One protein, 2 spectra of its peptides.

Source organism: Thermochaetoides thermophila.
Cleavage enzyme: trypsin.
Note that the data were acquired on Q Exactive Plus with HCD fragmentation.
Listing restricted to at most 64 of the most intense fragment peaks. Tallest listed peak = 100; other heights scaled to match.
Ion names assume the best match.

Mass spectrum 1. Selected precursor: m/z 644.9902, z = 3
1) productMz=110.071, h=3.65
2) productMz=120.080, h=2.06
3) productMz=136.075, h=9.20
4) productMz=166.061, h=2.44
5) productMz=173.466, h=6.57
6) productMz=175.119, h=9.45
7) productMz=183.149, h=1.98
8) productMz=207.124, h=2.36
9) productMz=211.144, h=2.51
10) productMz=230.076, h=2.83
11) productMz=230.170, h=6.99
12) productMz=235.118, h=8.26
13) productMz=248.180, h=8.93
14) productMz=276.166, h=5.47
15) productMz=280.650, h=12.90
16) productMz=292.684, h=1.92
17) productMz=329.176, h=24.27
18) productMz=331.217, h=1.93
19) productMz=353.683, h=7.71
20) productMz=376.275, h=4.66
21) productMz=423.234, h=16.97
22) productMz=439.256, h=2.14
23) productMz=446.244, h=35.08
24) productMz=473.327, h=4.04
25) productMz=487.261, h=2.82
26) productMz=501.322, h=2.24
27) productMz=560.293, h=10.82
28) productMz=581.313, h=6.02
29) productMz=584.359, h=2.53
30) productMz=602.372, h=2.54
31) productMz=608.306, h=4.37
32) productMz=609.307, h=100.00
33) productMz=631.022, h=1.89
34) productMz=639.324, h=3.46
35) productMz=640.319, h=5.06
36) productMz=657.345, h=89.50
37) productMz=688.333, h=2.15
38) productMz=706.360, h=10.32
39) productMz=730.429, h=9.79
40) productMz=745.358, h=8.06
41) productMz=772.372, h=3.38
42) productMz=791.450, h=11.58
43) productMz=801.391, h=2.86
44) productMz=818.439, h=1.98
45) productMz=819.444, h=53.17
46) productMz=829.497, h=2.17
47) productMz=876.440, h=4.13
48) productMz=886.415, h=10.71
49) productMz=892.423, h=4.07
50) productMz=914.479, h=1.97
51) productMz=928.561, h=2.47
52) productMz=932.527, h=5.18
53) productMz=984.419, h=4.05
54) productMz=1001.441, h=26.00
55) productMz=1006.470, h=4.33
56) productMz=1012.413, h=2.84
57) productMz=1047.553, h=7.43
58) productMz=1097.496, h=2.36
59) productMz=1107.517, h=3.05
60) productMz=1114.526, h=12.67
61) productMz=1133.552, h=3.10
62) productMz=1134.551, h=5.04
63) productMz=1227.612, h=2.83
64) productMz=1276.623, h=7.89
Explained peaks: {"175.119": "y1", "276.166": "y2", "423.234": "y3", "560.293": "y4", "280.650": "y4++", "657.345": "y5", "329.176": "y5++", "772.372": "y6", "886.415": "y7", "1001.441": "y8", "1114.526": "y9", "1227.612": "y10", "331.217": "b1", "446.244": "b2", "609.307": "b3", "706.360": "b4", "819.444": "b5", "932.527": "b6", "1047.553": "b7", "1276.623": "b9", "640.319": "y5-NH3", "984.419": "y8-NH3", "1097.496": "y9-NH3", "581.313": "a3", "791.450": "a5", "183.149": "internal PL-CO", "207.124": "internal PH-CO", "211.144": "internal PL", "230.076": "internal DN", "235.118": "internal PH", "439.256": "internal PLID", "110.071": "immonium H", "120.080": "immonium F", "136.075": "immonium Y", "230.170": "tag ion"}
Shortlist:
- [TMT6plex]-TDYPLIDNDPHFTR (confidence 0.99)

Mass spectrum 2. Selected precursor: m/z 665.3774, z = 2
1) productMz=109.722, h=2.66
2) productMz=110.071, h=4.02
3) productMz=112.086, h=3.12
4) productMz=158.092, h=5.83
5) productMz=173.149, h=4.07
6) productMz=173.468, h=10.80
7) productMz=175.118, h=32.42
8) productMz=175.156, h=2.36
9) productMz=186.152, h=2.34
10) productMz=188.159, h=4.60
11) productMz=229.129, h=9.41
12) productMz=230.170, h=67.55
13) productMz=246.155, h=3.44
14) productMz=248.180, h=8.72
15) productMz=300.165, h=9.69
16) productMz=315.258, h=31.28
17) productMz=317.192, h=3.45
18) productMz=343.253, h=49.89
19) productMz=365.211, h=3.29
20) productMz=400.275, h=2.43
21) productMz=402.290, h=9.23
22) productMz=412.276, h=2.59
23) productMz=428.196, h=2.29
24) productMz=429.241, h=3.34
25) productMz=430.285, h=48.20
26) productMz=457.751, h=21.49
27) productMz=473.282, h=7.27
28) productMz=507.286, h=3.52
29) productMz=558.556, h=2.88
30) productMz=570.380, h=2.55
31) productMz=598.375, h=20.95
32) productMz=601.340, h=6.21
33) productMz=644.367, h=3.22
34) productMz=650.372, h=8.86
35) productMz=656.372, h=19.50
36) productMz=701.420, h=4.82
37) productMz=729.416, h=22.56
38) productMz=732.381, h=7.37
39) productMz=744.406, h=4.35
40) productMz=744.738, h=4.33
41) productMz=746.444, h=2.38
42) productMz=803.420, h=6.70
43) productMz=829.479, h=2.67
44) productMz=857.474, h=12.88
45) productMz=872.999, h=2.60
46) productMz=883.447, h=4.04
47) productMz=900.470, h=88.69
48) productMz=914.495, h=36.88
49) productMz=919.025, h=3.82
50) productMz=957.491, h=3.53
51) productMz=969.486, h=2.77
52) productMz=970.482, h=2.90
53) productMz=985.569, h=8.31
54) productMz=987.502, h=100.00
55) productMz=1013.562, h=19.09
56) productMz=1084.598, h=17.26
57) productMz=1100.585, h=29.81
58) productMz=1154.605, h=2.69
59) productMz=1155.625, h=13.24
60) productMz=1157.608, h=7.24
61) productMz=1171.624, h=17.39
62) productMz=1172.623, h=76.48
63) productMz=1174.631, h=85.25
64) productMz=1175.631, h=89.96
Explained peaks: {"175.118": "y1", "246.155": "y2", "317.192": "y3", "473.282": "y5", "601.340": "y6", "732.381": "y7", "803.420": "y8", "900.470": "y9", "987.502": "y10", "343.253": "b1", "430.285": "b2", "598.375": "b4", "729.416": "b5", "857.474": "b6", "914.495": "b7", "1013.562": "b8", "1084.598": "b9", "158.092": "y1-NH3", "229.129": "y2-NH3", "300.165": "y3-NH3", "883.447": "y9-NH3", "969.486": "y10-H2O", "970.482": "y10-NH3", "412.276": "b2-H2O", "315.258": "a1", "402.290": "a2", "570.380": "a4", "701.420": "a5", "829.479": "a6", "985.569": "a8", "656.372": "parent-H2O++", "428.196": "internal PAMQ", "112.086": "immonium R-NH3", "230.170": "tag ion"}
Shortlist:
- [TMT6plex]-LSPAMQGVAAR (confidence 0.99)

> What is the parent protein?
NADH-ubiquinone oxidoreductase-like protein (CTHT_0011100, G0S0S8, Chaetomium thermophilum).

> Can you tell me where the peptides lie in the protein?
TDYPLIDNDPHFTR (18-31), LSPAMQGVAAR (131-141).

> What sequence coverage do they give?
25 of the 191 residues, or 13%.